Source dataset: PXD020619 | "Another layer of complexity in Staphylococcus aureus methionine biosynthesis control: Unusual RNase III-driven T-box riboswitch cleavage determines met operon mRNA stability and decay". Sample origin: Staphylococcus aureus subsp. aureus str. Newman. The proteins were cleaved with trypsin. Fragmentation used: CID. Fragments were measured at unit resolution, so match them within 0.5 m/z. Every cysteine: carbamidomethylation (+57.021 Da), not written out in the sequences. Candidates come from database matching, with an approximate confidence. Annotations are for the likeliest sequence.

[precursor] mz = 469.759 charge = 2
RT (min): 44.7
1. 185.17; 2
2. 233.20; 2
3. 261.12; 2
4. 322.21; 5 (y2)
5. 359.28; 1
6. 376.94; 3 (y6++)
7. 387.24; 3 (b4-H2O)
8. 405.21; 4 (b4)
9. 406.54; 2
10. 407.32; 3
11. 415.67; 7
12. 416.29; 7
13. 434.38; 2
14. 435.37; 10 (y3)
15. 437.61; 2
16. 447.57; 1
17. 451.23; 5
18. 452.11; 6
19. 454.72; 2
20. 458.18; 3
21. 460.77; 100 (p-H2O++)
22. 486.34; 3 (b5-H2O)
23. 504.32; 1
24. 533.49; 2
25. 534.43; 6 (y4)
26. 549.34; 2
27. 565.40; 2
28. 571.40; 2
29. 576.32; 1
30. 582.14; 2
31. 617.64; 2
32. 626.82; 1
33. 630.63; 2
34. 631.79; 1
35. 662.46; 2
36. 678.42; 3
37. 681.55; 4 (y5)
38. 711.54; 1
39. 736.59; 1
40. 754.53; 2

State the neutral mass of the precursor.
937.503 Da, the result of (m/z minus 1.00728) times 2.

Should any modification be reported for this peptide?
Reportable modification: yes; a heavy SILAC label on R8.

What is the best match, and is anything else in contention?
EGAFVIHR(+10.01), confident, 99%

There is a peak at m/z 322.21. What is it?
You are looking at y2 at m/z 322.21, which corresponds to the last 2 residues (HR), charge 1+.